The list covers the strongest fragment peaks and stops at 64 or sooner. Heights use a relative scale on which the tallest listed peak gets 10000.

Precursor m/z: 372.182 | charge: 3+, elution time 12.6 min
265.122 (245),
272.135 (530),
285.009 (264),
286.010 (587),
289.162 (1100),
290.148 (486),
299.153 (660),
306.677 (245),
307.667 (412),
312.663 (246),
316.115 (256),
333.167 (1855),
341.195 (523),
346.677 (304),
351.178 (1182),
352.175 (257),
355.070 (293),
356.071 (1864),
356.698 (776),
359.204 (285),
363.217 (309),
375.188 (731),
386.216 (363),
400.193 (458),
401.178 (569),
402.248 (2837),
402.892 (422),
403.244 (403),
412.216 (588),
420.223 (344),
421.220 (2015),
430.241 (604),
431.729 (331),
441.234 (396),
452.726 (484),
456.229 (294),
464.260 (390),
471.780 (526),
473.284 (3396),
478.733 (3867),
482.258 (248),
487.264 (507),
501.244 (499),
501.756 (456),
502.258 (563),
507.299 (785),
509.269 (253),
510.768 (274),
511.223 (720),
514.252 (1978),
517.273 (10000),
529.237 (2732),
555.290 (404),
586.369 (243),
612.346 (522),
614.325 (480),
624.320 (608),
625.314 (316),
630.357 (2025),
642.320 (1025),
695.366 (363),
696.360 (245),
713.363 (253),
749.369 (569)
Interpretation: SADEAFYRR
Confidence: very strong, 99%
Could also be: n/a
Mods: none | Formula: C48H71N15O16 | Theoretical neutral mass: 1113.5203 Da | Cleavages seen: 4 of 8 | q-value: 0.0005
Interpreted peaks:
- y(5)(2+), 356.698
- y(6)(2+), 421.220
- y(7)(2+), 478.733
- y(8)(2+), 514.252
- y(4)-NH3, 624.320
- y(4)-NH3(2+), 312.663
- y(5)-NH3, 695.366
- y(6)-H2O(2+), 412.216

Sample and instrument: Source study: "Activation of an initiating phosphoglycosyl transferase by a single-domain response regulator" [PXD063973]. This sample is of Myxococcus xanthus DK 1622 origin. Sample details: strain: DK1622 background; material: cells. Peptides were produced with trypsin as the protease. For these measurements the instrument was Orbitrap Exploris 480 and fragmentation was done by HCD.